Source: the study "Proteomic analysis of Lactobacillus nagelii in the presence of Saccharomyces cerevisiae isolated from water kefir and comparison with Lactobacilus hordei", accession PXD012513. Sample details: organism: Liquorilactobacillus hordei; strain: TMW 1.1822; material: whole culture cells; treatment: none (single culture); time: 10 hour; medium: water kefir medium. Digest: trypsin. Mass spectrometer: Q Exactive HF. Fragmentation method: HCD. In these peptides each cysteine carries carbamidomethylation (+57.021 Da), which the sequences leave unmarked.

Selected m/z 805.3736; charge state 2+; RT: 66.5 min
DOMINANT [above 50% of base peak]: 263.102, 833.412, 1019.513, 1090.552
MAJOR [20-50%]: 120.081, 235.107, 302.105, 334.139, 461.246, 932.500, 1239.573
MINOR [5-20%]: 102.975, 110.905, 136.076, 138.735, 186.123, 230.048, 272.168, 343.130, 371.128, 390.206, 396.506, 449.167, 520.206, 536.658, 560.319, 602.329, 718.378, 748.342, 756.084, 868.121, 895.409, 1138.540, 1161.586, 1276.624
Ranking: {"DFADAASVDSAVATNR": 0.99}
Formula: C66H104N20O27; Precursor error: -3.3 ppm; Protein: Peptide ABC transporter substrate-binding protein (BSQ49_01060, A0A3S6QM83); Species: Liquorilactobacillus hordei; Order taken from the database: D1-F2, S7-V8, S10-A11, T14-R16
Annotation:
  390.206 y3
  461.246 y4
  560.319 y5
  718.378 y7
  833.412 y8
  1019.513 y10
  1090.552 y11
  1161.586 y12
  1276.624 y13
  263.102 b2
  334.139 b3
  449.167 b4
  520.206 b5
  235.107 a2
  120.081 F immonium